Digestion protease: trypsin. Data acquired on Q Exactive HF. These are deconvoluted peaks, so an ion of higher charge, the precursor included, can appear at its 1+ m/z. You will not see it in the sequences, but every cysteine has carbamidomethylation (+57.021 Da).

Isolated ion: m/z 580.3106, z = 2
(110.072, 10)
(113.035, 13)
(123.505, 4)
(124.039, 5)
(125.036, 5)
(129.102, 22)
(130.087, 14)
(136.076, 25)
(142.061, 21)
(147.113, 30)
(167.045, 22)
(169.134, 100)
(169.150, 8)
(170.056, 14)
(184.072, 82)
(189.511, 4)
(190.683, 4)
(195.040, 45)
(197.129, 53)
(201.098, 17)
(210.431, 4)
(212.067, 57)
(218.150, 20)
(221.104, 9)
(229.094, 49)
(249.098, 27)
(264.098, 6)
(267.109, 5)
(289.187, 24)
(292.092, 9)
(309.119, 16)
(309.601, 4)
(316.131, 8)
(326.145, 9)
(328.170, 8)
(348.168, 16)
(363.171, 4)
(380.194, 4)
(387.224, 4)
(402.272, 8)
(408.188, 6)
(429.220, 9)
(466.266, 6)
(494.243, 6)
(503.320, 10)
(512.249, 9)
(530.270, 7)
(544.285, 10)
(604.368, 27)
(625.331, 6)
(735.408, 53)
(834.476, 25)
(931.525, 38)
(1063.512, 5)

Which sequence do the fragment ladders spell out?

A neutral mass of 1158.607 Da follows from the precursor at m/z 580.3106 with charge 2+.

y ladder as read from the C-terminus, with water plus a proton (19.018) as the base:
y1 147.113: +128.095 = K
y2 218.150: +71.037 = A
y3 289.187: +71.037 = A
y4 402.272: +113.085 = L/I
y5 503.320: +101.048 = T
y6 604.368: +101.048 = T
y7 735.408: +131.040 = M
y8 834.476: +99.068 = V
y9 931.525: +97.049 = P
Gap between the last y ion and the whole peptide (MH+): 228.09 = possibly M + P, or N + N

b ladder, starting at 1.007 for a proton, read from the N-terminus:
b2 229.094: +228.087 = possibly M + P, or N + N
b3 326.145: +97.051 = P

The steps fix [228.087 Da]PVMTTLAAK, where a mass stands for residues that they leave open. Leu and Ile weigh the same, so both are written L.

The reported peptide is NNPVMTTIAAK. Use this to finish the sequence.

NN weighs 228.086, for the gap of 228.087.
Calculated mass 1158.607 Da; observed 1158.607 Da.

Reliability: high
Assigned peaks: 129.102 [y1-H2O+]; 130.087 [y1-NH3+]; 147.113 [y1+]; 169.134 [int PV-CO]; 197.129 [int PV]; 201.098 [a2+]; 212.067 [b2-NH3+]; 218.150 [y2+]; 229.094 [b2+]; 289.187 [y3+]; 309.119 [b3-NH3+]; 326.145 [b3+]; 328.170 [int PVM]; 387.224 [int TTIA]; 402.272 [y4+]; 408.188 [b4-NH3+]; 429.220 [int PVMT]; 466.266 [y9++]; 503.320 [y5+]; 604.368 [y6+]; 735.408 [y7+]; 834.476 [y8+]; 931.525 [y9+]